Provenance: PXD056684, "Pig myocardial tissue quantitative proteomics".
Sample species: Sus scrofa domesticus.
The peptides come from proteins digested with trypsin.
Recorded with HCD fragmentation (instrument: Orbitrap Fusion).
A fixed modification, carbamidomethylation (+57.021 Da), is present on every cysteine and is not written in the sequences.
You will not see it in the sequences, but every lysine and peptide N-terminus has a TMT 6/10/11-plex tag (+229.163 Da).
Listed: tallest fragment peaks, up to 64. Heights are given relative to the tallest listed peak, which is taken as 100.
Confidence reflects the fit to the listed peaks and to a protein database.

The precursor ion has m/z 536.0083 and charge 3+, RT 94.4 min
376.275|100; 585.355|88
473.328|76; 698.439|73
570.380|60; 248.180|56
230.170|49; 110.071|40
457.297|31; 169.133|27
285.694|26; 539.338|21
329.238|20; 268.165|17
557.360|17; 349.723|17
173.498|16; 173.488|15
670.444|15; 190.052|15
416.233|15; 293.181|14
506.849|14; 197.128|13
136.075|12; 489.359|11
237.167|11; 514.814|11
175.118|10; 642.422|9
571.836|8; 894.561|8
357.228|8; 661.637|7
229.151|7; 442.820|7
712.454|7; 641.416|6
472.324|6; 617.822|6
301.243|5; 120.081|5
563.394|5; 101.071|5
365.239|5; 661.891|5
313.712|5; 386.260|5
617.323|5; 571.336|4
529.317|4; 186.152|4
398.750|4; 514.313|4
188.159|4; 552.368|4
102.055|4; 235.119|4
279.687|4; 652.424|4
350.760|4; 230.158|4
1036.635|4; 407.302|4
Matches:
1) VQQLPVAAPPK, probability 99%
Formula: C69[13C]8H130N16[15N]2O18; Calculated monoisotopic mass: 1605.0020 Da; Precursor mass error: +0.7 ppm; Explained intensity: 62%; Bond coverage: 9 of 10; Measured neutral mass: 1605.003 Da; Order not fixed by the main ion series: P5-V6
Matched peaks:
- 376.28: y(1)+
- 585.36: b(3)+
- 473.33: y(2)+
- 698.44: b(4)+
- 570.38: y(3)+
- 230.17: tag ion
- 457.30: b(2)+
- 169.13: internal PV-CO
- 285.69: y(3)++
- 329.24: b(1)+
- 268.17: internal PVA
- 557.36: a(3)+
- 670.44: a(4)+
- 197.13: internal PV
- 237.17: y(2)++
- 894.56: b(6)+
- 712.45: y(5)+
- 641.42: y(4)+
- 301.24: a(1)+
- 101.07: Q immonium
- 552.37: y(3)-H2O+
- 1036.64: b(8)+